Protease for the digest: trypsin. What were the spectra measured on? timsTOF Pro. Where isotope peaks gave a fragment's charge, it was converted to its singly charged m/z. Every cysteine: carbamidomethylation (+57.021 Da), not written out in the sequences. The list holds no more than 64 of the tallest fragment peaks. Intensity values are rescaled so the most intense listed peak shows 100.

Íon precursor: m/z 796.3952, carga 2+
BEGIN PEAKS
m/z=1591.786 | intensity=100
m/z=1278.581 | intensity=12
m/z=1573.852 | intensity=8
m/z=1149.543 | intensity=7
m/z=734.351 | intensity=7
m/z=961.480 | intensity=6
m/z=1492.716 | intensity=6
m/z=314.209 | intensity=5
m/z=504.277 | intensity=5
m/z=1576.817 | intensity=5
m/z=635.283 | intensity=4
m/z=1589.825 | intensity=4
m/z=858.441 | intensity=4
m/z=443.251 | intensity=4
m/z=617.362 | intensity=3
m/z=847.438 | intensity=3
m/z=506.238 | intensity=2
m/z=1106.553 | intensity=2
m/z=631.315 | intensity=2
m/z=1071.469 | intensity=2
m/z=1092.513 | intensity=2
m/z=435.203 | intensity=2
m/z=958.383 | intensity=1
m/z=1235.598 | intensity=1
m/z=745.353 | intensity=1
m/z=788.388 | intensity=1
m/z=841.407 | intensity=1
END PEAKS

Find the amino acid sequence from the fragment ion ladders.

From precursor m/z 796.3952 and charge 2+, the neutral mass comes to 1590.776 Da.

Series: y; read from: C-terminus; start: water plus a proton (19.018):
y? 435.203: +416.185 = unidentified residues
y? 506.238: +71.035 = A
y? 635.283: +129.045 = E
y? 734.351: +99.068 = V
y? 847.438: +113.087 = L/I
y? 961.480: +114.042 = N
y? 1092.513: +131.033 = M
y? 1149.543: +57.030 = G
y? 1278.581: +129.038 = E
y? 1492.716: +214.135 = a gap that may be L/I + T (this step gives no order)
Delta mass, final y ion to intact peptide (MH+): 99.07 = V

For the b series, read from the N-terminus and start from a proton (1.007):
b? 314.209: +313.202 = unidentified residues
b? 443.251: +129.042 = E
b? 631.315: +188.064 = a gap that may be G + M, or S + T (this step gives no order)
b? 745.353: +114.038 = N
b? 858.441: +113.088 = L/I

Combined: V(214.135 Da)EGMNLVEA(416.185 Da). These steps give only the mass of each gap. L is written for L/I.

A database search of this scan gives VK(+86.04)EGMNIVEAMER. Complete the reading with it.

214.135 Da is K(+86.04), whose residues add up to 214.132.
416.185 Da is MER, whose residues add up to 416.184.
Its calculated mass is 1590.775 Da, and the precursor gives 1590.776.

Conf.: high, 90%
Assigned peaks: y3 (435.203), y4 (506.238), y5 (635.283), y6 (734.351), y7 (847.438), y8 (961.480), y9 (1092.513), y10 (1149.543), y11 (1278.581), y12 (1492.716), b2 (314.209), b3 (443.251), b5 (631.315), b6 (745.353), b7 (858.441), b7-17 (841.407), p (1591.786)